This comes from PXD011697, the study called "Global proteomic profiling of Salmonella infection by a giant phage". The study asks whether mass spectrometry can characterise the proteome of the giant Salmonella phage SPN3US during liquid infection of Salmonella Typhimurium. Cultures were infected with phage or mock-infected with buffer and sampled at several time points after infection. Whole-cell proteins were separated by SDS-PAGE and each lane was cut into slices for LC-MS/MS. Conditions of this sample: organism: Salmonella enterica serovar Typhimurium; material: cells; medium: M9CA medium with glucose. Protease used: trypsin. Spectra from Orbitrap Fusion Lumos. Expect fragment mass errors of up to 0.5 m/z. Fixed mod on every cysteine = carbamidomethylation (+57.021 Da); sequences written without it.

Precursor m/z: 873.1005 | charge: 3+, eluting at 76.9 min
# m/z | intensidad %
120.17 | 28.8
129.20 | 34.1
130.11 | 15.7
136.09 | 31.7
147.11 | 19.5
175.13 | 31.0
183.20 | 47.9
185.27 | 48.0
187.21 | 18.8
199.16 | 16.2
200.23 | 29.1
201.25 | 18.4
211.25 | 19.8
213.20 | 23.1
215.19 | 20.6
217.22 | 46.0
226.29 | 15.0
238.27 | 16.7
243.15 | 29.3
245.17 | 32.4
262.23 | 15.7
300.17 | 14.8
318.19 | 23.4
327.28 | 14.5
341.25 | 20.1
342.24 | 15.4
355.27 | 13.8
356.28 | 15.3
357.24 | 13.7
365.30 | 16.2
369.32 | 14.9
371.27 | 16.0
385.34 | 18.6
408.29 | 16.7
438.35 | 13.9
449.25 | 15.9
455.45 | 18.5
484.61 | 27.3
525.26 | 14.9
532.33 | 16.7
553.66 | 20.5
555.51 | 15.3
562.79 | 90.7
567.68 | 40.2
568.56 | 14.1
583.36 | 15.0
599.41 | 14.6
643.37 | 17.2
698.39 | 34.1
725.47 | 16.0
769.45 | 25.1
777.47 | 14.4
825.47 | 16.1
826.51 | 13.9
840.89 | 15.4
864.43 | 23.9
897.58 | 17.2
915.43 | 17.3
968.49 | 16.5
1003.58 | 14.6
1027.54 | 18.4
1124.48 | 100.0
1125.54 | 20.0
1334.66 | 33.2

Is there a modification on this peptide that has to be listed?
Yes, namely dioxidation on W23.

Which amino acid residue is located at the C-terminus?
Lysine, K.

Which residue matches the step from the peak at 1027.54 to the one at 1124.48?
Taking the difference yields 96.94, in agreement with proline (P), residue mass 97.05.

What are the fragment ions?
y1 = 147.11; y2 = 365.30; y2²⁺ = 183.20; y4 = 583.36; y9 = 1027.54; y10 = 1124.48; y10²⁺ = 562.79; y12 = 1334.66; y15²⁺ = 825.47; b2 = 243.15; b3 = 371.27; b5 = 599.41; b6 = 698.39; b8 = 897.58; b9 = 968.49; y1-H2O = 129.20; a2 = 215.19; y6²⁺ or b7²⁺ = 385.34; b7 or y6 = 769.45; immonium F = 120.17; y10+i = 1125.54

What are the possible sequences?
IEQNNVAQATTIPIPGSNGEFAW[Dioxidation]K - high, 90%